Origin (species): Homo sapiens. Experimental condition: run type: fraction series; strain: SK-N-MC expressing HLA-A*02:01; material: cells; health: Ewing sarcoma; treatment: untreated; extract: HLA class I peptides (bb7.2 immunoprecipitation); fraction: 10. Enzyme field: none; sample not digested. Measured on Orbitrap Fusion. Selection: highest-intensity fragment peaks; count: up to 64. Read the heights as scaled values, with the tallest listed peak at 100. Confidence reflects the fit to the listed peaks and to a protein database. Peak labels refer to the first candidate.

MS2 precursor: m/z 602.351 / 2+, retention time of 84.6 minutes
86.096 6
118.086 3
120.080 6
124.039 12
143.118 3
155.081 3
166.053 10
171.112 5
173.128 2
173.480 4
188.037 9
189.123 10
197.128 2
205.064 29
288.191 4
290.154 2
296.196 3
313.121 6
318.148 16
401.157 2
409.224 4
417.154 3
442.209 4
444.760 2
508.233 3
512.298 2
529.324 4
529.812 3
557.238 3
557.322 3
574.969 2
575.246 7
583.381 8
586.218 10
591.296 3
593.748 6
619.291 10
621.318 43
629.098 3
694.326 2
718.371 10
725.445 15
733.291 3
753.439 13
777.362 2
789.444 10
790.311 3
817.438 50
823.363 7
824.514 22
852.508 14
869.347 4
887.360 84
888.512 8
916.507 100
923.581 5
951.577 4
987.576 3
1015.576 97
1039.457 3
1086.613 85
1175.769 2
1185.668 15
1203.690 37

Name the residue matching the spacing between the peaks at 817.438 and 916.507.
The match is valine (V): gap 99.069, residue mass 99.068.

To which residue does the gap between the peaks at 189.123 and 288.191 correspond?
A difference of 99.068 is observed; it matches valine (V), residue mass 99.068.

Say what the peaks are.
118.086 (y1) | 189.123 (y2) | 288.191 (y3) | 583.381 (y6) | 508.233 (b4) | 621.318 (b5) | 718.371 (b6) | 817.438 (b7) | 409.224 (b7^2) | 916.507 (b8) | 1015.576 (b9) | 1086.613 (b10) | 171.112 (y2-H2O) | 557.322 (b5-CH4SO) | 753.439 (b7-CH4SO) | 852.508 (b8-CH4SO) | 951.577 (b9-CH4SO) | 789.444 (a7) | 888.512 (a8) | 987.576 (a9) | 1203.690 (precursor) | 197.128 (int(PV)) | 296.196 (int(PVV)) | 86.096 (Imm-L/I) | 120.080 (Imm-F)

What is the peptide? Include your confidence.
RM[Oxidation]FGIPVVVAV [very strong, 99%]

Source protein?
C-1-tetrahydrofolate synthase, cytoplasmic (MTHFD1, P11586), residues 746 to 756.

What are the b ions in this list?
b4, b5, b6, b7, b8, b9 and b10.

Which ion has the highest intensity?
m/z 916.507 corresponds to b8, i.e. the first 8 residues (RMFGIPVV), charge 1+.

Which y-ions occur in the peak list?
y1, y2, y3 and y6.